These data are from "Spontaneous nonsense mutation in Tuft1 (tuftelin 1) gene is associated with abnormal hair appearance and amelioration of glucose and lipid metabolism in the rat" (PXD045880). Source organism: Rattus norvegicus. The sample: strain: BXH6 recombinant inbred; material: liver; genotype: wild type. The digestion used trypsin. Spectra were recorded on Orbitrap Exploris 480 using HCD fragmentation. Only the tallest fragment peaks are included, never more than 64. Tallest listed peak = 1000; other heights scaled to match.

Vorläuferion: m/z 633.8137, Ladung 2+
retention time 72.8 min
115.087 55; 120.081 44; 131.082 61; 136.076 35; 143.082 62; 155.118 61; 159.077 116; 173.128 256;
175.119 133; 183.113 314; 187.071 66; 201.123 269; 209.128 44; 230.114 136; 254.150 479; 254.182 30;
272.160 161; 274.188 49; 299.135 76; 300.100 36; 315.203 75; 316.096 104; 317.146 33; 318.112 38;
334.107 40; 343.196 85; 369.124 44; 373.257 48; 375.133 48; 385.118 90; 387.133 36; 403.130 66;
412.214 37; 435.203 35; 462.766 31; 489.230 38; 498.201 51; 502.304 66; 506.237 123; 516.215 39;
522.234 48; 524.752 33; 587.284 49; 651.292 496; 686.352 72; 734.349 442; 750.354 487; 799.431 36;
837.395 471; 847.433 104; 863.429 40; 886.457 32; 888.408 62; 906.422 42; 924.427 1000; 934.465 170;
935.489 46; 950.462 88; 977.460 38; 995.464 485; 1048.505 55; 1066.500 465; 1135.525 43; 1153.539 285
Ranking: {"LSAASSVC[Methylthio]EVVR": 0.99}
PTMs: methylthio (MMTS) blocking on C8; Formula: C51H91N15O18S2; Calculated monoisotopic mass: 1265.6108 Da; Explained intensity: 66%; Bonds covered: 9 of 11; Species: Rattus norvegicus; Precursor neutral mass: 1265.613 Da
Fragment ions:
115.087 55 = int AA-CO; 120.081 44 = none; 131.082 61 = int SA-CO; 136.076 35 = none; 143.082 62 = int AA; 155.118 61 = none; 159.077 116 = int SA; 173.128 256 = a2;
175.119 133 = y1; 183.113 314 = b2-H2O; 187.071 66 = none; 201.123 269 = b2; 209.128 44 = none; 230.114 136 = int SAA; 254.150 479 = b3-H2O; 254.182 30 = none;
272.160 161 = b3; 274.188 49 = y2; 299.135 76 = none; 300.100 36 = none; 315.203 75 = a4; 316.096 104 = none; 317.146 33 = int SAAS; 318.112 38 = none;
334.107 40 = none; 343.196 85 = b4; 369.124 44 = none; 373.257 48 = y3; 375.133 48 = none; 385.118 90 = none; 387.133 36 = none; 403.130 66 = none;
412.214 37 = b5-H2O; 435.203 35 = none; 462.766 31 = none; 489.230 38 = y9-H2O²⁺; 498.201 51 = none; 502.304 66 = none; 506.237 123 = none; 516.215 39 = none;
522.234 48 = none; 524.752 33 = y10-H2O²⁺; 587.284 49 = none; 651.292 496 = y5; 686.352 72 = none; 734.349 442 = none; 750.354 487 = none; 799.431 36 = none;
837.395 471 = y7; 847.433 104 = none; 863.429 40 = none; 886.457 32 = none; 888.408 62 = none; 906.422 42 = y8-H2O; 924.427 1000 = y8; 934.465 170 = none;
935.489 46 = none; 950.462 88 = none; 977.460 38 = y9-H2O; 995.464 485 = y9; 1048.505 55 = none; 1066.500 465 = y10; 1135.525 43 = y11-H2O; 1153.539 285 = y11